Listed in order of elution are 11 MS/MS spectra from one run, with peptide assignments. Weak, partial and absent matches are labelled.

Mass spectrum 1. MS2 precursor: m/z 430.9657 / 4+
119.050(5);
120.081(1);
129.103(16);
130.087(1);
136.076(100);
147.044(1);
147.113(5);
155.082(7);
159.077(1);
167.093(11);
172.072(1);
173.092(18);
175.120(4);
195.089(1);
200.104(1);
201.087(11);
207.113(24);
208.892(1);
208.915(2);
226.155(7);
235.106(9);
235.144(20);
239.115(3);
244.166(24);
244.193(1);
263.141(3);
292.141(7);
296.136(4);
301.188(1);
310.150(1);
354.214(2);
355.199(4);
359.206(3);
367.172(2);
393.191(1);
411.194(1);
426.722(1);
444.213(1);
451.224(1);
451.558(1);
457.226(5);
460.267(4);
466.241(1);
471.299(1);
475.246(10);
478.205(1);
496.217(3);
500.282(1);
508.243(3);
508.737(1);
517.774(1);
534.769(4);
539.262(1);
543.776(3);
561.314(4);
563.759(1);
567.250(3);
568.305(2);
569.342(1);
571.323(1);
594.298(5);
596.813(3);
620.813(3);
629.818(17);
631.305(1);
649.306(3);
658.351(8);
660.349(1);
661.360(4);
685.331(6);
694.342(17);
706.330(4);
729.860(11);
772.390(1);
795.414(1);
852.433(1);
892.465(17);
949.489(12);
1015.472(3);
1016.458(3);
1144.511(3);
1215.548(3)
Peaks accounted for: y1 +K 147.113 | y2 +P 244.166 | y4 +QQ 500.282 | y5 +A 571.323 | y6 +S 658.351 | y7 +H(+57.02) 852.433 | y7^2 426.722 | y8 +P 949.489 | y8^2 475.246 | y9^2 +H 543.776 | y10^2 +T 594.298 | y11^2 +A 629.818 | y12^2 +E 694.342 | y13^2 +A 729.860 | b2 +VY 263.141 | y1-H2O 129.103 | y1-NH3 130.087 | y2-H2O 226.155 | y3-H2O 354.214 | y3-NH3 355.199 | y8-H2O^2 466.241 | y9-H2O^2 534.769 | y11-H2O^2 620.813 | y12-H2O^2 685.331 | a2 235.144 | int. AT-H2O 155.082 | int. SA 159.077 | int. AT 173.092 | int. AQ 200.104 | int. AE 201.087 | int. YA-CO 207.113 | int. YA 235.106 | int. TH 239.115 | int. PH(+57.02) 292.141 | int. ATH 310.150 | int. PH(+57.02)SAQQ 706.330 | immonium Y 136.076
Interpretation: VYAEATHPH(+57.02)SAQQPK
Confidence: 90%
Formula: C75H113N23O24
Calculated mass: 1719.8329 Da
Precursor mass error: +0.5 ppm
Intensity explained: 75%

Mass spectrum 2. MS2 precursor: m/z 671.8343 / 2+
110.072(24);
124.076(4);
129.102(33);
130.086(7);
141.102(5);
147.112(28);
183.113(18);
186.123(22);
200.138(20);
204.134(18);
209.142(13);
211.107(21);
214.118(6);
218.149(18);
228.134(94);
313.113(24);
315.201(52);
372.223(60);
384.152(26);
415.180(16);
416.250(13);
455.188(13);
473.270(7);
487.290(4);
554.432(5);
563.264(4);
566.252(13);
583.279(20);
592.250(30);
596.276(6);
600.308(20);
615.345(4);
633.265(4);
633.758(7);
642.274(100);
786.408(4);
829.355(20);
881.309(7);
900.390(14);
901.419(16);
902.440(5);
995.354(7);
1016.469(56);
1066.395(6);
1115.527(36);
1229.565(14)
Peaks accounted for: y1 +K 147.112 | y2 +A 218.149 | y3 +P 315.201 | y4 +T 416.250 | y5 +A 487.290 | y6 +Q 615.345 | y8 +D(+57.02)N 901.419 | y9 +D 1016.469 | y10 +V 1115.527 | y11 +N 1229.565 | b2 +IN 228.134 | y1-H2O 129.102 | y1-NH3 130.086 | b2-NH3 211.107 | b5-H2O 596.276 | a2 200.138 | int. NV-CO 186.123 | int. NV 214.118
Interpretation: INVDD(+57.02)NQATPAK
Confidence: 45%

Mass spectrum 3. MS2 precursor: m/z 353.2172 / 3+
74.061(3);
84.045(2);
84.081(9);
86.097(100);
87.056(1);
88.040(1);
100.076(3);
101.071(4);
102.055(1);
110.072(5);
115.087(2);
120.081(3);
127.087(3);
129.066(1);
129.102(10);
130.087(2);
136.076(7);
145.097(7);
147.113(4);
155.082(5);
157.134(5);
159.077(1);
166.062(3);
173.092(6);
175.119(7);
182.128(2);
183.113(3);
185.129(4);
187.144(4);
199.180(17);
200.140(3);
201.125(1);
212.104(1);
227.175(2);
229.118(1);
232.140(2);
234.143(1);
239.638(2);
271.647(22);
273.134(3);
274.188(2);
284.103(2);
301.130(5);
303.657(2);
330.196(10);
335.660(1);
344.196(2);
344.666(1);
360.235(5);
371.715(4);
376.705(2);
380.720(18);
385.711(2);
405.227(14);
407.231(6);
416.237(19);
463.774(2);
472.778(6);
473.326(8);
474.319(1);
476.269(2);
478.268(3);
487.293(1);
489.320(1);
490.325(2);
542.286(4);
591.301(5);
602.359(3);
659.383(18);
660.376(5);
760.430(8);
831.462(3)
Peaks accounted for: y1 +R 175.119 | y2 +K(+57.02) 360.235 | y3 +L 473.326 | y4 +E 602.359 | y5 +G 659.383 | y5^2 330.196 | y6 +T 760.430 | y6^2 380.720 | y7 +A 831.462 | y7^2 416.237 | y8^2 +I 472.778 | b2 +II 227.175 | y6-H2O^2 371.715 | y7-H2O^2 407.231 | y8-H2O^2 463.774 | a2 199.180 | int. AT-CO 145.097 | int. AT-H2O 155.082 | int. IA-CO 157.134 | int. TG 159.077 | int. AT 173.092 | int. IA 185.129 | immonium T 74.061 | immonium E-H2O 84.045 | immonium L/I 86.097 | immonium E 102.055
Interpretation: IIATGELK(+57.02)R
Confidence: 75%

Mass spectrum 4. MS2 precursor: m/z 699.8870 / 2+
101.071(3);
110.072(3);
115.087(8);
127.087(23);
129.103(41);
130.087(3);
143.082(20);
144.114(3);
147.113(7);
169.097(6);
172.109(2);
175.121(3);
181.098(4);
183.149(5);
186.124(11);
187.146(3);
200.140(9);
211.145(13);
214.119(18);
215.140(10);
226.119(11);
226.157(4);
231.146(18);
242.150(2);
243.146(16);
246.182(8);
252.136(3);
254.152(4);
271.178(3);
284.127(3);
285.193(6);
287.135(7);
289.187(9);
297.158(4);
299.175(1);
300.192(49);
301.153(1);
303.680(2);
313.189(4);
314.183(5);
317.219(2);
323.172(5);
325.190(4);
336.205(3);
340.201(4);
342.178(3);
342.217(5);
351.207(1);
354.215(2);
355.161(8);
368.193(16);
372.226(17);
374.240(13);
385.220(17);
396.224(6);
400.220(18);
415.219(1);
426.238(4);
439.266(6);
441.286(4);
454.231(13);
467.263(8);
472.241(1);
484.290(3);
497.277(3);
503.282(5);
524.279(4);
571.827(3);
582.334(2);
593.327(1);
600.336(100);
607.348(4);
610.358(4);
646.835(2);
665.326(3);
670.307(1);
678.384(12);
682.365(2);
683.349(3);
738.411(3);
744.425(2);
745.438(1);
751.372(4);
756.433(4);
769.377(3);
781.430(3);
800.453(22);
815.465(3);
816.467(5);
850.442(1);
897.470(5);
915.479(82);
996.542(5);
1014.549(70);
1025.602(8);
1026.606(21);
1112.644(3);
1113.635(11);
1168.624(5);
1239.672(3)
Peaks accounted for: y1 +K 147.113 | y2 +V 246.182 | y3 +A 317.219 | y4 +G 374.240 | y5 +E 503.282 | y6 +P 600.336 | y8 +TV 800.453 | y9 +D 915.479 | y10 +V 1014.549 | y11^2 +K(+43.01) 593.327 | b2 +AA 143.082 | b3 +A 214.119 | b4 +K(+43.01) 385.220 | b5 +V 484.290 | b8^2 +DTV 400.220 | y1-H2O 129.103 | y1-NH3 130.087 | y3-NH3 300.192 | y9-H2O 897.470 | y10-H2O 996.542 | y11-NH3 1168.624 | b4-NH3 368.193 | b5-NH3 467.263 | a2 115.087 | a3 186.124 | int. AK(+43.01) 243.146 | int. K(+43.01)V 271.178 | int. PEG 284.127 | int. AAK(+43.01) 314.183 | int. PEGA 355.161 | int. VDTV 415.219 | int. PEGAV 454.231
Interpretation: AAAK(+43.01)VDTVPEGAVK
Confidence: 90%
Formula: C60H103N17O21
Calculated mass: 1397.7514 Da
Precursor mass error: +5.7 ppm
Intensity explained: 63%

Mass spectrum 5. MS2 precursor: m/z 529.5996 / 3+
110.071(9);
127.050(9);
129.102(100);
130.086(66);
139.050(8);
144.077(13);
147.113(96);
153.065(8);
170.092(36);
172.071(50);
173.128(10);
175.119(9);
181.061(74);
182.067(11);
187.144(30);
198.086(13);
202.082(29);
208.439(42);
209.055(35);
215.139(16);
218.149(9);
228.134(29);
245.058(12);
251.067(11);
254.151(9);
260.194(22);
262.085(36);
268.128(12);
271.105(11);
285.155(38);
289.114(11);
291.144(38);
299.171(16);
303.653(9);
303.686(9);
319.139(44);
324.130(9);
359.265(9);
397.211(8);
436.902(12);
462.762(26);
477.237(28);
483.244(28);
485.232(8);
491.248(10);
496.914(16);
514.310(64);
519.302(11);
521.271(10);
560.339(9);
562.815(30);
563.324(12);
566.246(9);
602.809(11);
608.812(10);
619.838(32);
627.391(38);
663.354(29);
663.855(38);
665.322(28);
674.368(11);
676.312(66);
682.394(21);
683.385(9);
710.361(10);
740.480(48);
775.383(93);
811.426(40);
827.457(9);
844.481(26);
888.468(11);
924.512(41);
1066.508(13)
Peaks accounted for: y1 +K 147.113 | y2 +I 260.194 | y3 +V 359.265 | y5 +H(+57.02)E 682.394 | y6 +E 811.426 | y7 +I 924.512 | y7^2 462.762 | y8^2 +L 519.302 | y9^2 +S 562.815 | y10^2 +N 619.838 | y11^2 +S 663.354 | b2 +NM(+15.99) 262.085 | y1-H2O 129.102 | y1-NH3 130.086 | y6-H2O^2 397.211 | b2-CH4SO 198.086 | b2-NH3 245.058 | int. SNS-H2O 271.105 | int. SNS 289.114 | immonium H 110.071 | y11^2 13C 663.855
Interpretation: NM(+15.99)SNSLIEH(+57.02)EVIK
Confidence: 50%
Not ruled out: NM(+15.99)SNSLIEHE(+57.02)VIK [25%]

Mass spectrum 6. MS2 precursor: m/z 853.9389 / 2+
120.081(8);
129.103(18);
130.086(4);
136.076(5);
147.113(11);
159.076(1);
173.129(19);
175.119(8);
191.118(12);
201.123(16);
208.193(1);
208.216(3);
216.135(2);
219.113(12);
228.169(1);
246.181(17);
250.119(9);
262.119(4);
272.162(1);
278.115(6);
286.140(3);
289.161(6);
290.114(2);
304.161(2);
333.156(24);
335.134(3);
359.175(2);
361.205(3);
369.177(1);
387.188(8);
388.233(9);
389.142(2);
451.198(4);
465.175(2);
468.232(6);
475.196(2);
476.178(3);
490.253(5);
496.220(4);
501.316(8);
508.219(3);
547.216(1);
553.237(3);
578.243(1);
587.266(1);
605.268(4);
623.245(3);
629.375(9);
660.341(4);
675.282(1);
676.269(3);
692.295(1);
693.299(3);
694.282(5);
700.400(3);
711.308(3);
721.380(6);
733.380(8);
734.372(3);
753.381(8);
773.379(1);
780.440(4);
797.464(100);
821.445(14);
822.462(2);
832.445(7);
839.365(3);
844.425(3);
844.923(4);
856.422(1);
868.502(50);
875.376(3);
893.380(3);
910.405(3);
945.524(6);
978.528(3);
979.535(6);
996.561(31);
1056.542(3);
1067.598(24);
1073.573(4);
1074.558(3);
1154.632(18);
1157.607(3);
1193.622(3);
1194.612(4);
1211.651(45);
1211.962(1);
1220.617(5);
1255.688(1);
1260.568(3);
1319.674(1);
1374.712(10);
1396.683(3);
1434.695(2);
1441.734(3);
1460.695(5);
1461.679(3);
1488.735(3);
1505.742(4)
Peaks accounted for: y1 +K 147.113 | y2 +V 246.181 | y3 +D 361.205 | y4 +E 490.253 | y5 +D 605.268 | y6 +K 733.380 | y7 +V 832.445 | y8 +L 945.524 | y9 +Q 1073.573 | y10 +M(+15.99) 1220.617 | y11 +V 1319.674 | y11^2 660.341 | y12 +D 1434.695 | y13 +A 1505.742 | y13^2 753.381 | b2 +TV 201.123 | b3 +A 272.162 | b4 +D 387.188 | b13 1460.695 | y1-H2O 129.103 | y1-NH3 130.086 | y2-H2O 228.169 | y5-H2O 587.266 | y9-NH3 1056.542 | y11-CH4SO 1255.688 | y13-NH3 1488.735 | y13-CH4SO^2 721.380 | b4-H2O 369.177 | b8-H2O 856.422 | a2 173.129 | precursor-H2O^2 844.425 | precursor-NH3^2 844.923 | int. VAD 286.140
Interpretation: TVADVM(+15.99)QLVKDEDVK picked at isotope +1
Confidence: 99%
Formula: C72H124N18O27S
Calculated mass: 1704.8604 Da
Intensity explained: 26%

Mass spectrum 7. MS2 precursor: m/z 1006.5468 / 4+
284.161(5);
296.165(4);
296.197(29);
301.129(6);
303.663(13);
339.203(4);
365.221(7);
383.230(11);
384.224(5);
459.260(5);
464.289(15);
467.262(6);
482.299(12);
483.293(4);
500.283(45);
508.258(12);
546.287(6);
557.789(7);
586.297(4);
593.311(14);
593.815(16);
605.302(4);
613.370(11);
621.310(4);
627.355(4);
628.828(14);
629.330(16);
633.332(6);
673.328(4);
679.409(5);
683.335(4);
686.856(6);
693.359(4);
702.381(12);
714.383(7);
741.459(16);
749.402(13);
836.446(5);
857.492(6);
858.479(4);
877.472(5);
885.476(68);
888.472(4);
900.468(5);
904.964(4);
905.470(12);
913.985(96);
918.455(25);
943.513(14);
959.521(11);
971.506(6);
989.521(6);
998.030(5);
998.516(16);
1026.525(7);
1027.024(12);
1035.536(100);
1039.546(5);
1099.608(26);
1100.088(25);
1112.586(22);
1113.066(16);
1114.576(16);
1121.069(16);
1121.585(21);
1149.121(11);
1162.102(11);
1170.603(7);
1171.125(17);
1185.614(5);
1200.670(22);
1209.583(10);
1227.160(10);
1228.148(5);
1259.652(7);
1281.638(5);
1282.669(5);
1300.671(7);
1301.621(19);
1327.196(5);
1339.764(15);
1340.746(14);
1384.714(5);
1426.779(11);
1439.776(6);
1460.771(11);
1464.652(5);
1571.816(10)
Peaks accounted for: y4 500.283 | y5 +L 613.370 | y6 +K 741.459 | y8 +SD 943.513 | y10 +GV 1099.608 | y11 +T 1200.670 | y15 1571.816 | y21^2 1121.069 | y22^2 +V 1170.603 | y23^2 +L 1227.160 | b3 +SVP 284.161 | b4 +V 383.230 | b5 +V 482.299 | b9 888.472 | b10 +T 989.521 | b13 +DPV 1300.671 | y14-NH3^2 749.402 | y21-NH3^2 1112.586 | y22-NH3^2 1162.102 | b4-H2O 365.221 | b5-H2O 464.289 | b6-H2O 627.355 | b7-H2O 714.383 | b10-H2O 971.506 | b13-H2O 1282.669 | int. VPV 296.197 | int. GWG 301.129 | int. PVAA 339.203 | int. AAQL 384.224 | int. PVVY 459.260 | int. PVAAQ 467.262 | int. PVVYS 546.287
Interpretation: SVPVVYSGVTDPVAAQLVK(+57.02)GWGPSGTNVTGVSDKLPLDR
Confidence: 35%

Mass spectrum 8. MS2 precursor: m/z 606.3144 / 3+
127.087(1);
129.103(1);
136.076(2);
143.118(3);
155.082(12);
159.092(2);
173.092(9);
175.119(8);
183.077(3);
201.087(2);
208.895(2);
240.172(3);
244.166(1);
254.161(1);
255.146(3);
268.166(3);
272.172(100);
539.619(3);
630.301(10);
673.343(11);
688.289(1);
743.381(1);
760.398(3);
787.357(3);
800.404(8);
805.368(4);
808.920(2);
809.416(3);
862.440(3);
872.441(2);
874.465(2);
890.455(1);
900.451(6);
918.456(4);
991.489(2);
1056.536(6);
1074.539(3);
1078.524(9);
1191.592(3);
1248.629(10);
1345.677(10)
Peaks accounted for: y1 +R 175.119 | y2 +P 272.172 | y5 +GWD 630.301 | y6 +L 743.381 | y7 +G 800.404 | y14^2 760.398 | y15^2 +P 808.920 | y15^3 539.619 | b2 +EA 201.087 | b8 805.368 | b9 +L 918.456 | b11 +VG 1074.539 | y2-H2O 254.161 | y2-NH3 255.146 | b2-H2O 183.077 | b7-H2O 688.289 | b8-H2O 787.357 | b9-H2O 900.451 | b11-H2O 1056.536 | a2 173.092 | a9 890.455 | int. PG-CO 127.087 | int. PG 155.082 | int. PGL 268.166 | immonium W 159.092 | y15^2 13C 809.416
Interpretation: EAPGLSEVLVGLGWDPR and a sodium ion in place of a proton (+21.982 Da), position not fixed by the fragments
Confidence: 90%

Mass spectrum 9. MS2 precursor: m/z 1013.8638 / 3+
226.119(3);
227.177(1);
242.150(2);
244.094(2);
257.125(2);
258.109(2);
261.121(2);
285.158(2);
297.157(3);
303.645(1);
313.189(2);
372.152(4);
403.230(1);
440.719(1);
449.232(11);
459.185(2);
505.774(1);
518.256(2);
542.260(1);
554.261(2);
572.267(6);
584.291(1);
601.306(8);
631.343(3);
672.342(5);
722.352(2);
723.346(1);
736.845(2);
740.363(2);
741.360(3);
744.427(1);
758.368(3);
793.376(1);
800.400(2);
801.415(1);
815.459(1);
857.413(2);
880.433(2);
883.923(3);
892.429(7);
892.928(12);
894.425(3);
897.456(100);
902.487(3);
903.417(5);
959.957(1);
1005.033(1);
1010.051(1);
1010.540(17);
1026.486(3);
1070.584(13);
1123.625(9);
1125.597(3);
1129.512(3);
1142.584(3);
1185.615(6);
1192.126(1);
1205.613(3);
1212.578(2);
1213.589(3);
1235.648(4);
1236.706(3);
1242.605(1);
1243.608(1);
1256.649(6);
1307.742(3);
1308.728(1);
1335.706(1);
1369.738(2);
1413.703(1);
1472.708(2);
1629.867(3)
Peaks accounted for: y3 +IDR 403.230 | y4 +D 518.256 | y5 +L 631.343 | y6 +I 744.427 | y7 +A 815.459 | y8 +S 902.487 | y10 +PA 1070.584 | y11 +D 1185.615 | y12 +A 1256.649 | y13 +L 1369.738 | b14 1413.703 | b7-H2O 741.360
Interpretation: ELLSQMGALN(+0.98)GAVQEQLADPASAILDIDR
Confidence: 50%
Not ruled out: ELLSQMGALNGAVQEQLADPASAILDIDR picked at isotope +1 [35%]

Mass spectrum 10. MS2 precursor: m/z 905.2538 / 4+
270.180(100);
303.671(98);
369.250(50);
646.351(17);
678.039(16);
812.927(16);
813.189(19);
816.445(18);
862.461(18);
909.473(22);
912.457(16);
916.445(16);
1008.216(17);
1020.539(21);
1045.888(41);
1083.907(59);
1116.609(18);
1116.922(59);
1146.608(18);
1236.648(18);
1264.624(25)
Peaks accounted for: y11 1146.608 | y15^2 816.445 | y17^2 +GE 909.473 | y29^3 1045.888 | y31^3 +VL 1116.609 | b3 +AVV 270.180 | b4 +V 369.250
Interpretation: AVVVLDAQDKVIHAQLVGEIKDEPNYDAALAALK picked at isotope +1
Confidence: 55%

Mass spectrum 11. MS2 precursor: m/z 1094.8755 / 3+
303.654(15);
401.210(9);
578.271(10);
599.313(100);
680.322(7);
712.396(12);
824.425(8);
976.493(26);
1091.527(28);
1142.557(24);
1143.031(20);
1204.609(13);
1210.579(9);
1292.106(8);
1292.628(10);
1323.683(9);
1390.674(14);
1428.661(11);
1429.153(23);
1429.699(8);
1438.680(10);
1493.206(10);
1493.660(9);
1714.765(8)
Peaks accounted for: y3 +PER 401.210 | y6 +IPT 712.396 | y8 +TY 976.493 | y9 +D 1091.527 | y10 +L 1204.609 | y12 +DA 1390.674 | y21^2 1142.557 | y24^2 +GEL 1292.106 | y27^2 +GDT 1428.661 | y28^2 +E 1493.206 | b6 599.313 | y27^2 13C 1429.153
Interpretation: LALEGDTGELGEVAIMSLADALDTYIPTPER + a sodium ion in place of a proton (+21.982 Da) (site open)
Confidence: 40%

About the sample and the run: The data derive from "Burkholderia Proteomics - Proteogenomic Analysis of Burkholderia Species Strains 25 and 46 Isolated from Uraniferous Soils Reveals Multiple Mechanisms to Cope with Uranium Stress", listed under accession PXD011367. Source species: Burkholderia sp. H5.7(2011). Conditions of this sample: strain: SRS-46; genome: SAMN08567954; material: cells; treatment: untreated (no uranium); dose: 0 µM uranium; time: 1 day; medium: 4 M medium with 0.04% yeast extract. Digest: trypsin. MS/MS acquired on Q Exactive.